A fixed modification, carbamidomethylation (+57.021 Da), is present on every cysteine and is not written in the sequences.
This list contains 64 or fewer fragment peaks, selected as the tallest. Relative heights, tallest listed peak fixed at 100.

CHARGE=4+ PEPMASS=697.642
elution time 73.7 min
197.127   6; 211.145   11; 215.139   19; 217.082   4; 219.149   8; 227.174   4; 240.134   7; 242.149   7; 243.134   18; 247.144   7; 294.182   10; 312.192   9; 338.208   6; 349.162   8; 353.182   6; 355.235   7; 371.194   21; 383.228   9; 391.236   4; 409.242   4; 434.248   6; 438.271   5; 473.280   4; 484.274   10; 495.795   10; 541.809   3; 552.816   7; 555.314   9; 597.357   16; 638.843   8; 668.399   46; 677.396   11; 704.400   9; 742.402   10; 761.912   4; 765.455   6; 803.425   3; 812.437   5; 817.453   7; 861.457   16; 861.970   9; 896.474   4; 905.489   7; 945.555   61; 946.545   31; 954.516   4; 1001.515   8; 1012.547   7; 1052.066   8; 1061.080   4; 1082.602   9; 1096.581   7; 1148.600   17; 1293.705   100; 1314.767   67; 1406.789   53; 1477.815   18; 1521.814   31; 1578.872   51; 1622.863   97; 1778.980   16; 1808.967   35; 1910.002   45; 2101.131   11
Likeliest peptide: LEQLLAPLTSVTDLPNHPTLSRPFK - 99%
Modified residues: none
Chemical formula: C127H207N33O37
Theoretical neutral mass: 2786.5331 Da
Share of listed intensity explained: 67%
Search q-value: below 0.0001
Species: Sordaria macrospora
Order taken from the database: L1-E2, P15-N16, P18-R22, F24-K25
Assigned peaks: 211.145 (int. PL), 215.139 (a2), 217.082 (int. TD), 227.174 (int. LL), 242.149 (int. QL), 243.134 (b2), 294.182 (y2), 312.192 (int. PLT), 349.162 (int. PNH), 353.182 (b3-H2O), 355.235 (int. QLL), 371.194 (b3), 383.228 (int. APLT), 391.236 (y3), 473.280 (y8++), 484.274 (b4), 541.809 (y9++), 597.357 (b5), 638.843 (y11-NH3++), 668.399 (b6), 765.455 (b7), 803.425 (y14-NH3++), 861.457 (y15++), 896.474 (y16-NH3++), 945.555 (y8), 1012.547 (b19-NH3++), 1052.066 (y19-NH3++), 1082.602 (y9), 1293.705 (y11), 1406.789 (y12), 1477.815 (b14-NH3), 1521.814 (y13), 1622.863 (y14), 1808.967 (y16), 1910.002 (y17)

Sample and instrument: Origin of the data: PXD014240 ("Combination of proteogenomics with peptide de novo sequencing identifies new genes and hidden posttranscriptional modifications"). The sample originates from Sordaria macrospora. Sample details: strain: R19027 (wild type); genotype: wild type; genome: PRJNA391581; material: mycelium; time: 7 days; medium: BMM liquid medium; method: trypsin digestion, pH 8. Protein digestion was performed with trypsin.